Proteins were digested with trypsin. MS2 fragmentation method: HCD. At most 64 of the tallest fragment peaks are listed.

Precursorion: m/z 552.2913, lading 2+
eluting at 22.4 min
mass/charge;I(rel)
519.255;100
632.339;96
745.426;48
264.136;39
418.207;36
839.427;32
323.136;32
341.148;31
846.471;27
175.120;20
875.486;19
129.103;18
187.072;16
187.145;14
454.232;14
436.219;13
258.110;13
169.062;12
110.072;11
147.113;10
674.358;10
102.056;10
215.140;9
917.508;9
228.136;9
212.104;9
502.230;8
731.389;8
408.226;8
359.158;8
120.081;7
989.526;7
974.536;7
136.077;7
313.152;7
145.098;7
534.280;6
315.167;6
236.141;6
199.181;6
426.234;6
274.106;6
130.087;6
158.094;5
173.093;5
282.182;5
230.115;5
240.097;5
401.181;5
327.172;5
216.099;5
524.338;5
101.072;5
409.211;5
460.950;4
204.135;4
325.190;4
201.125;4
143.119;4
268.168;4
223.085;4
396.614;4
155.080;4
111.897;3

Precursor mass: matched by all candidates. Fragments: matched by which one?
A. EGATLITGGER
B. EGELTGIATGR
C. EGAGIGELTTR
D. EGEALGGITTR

Best fit: A

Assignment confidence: confident
Fragment assignments:
- a1, 102.056
- internal-AT-CO, 145.098
- y1-NH3, 158.094
- b2-H2O, 169.062
- internal-AT, 173.093
- y1, 175.120
- b2, 187.072
- internal-TL-CO, 187.145
- internal-TL, 215.140
- internal-TGG, 216.099
- a3, 230.115
- b3-H2O, 240.097
- b3, 258.110
- b4-H2O, 341.148
- b4, 359.158
- y4-NH3, 401.181
- y4, 418.207
- b5-H2O, 454.232
- y5-NH3, 502.230
- y5, 519.255
- y6, 632.339
- y7, 745.426
- y8, 846.471
- y9, 917.508
- y10, 974.536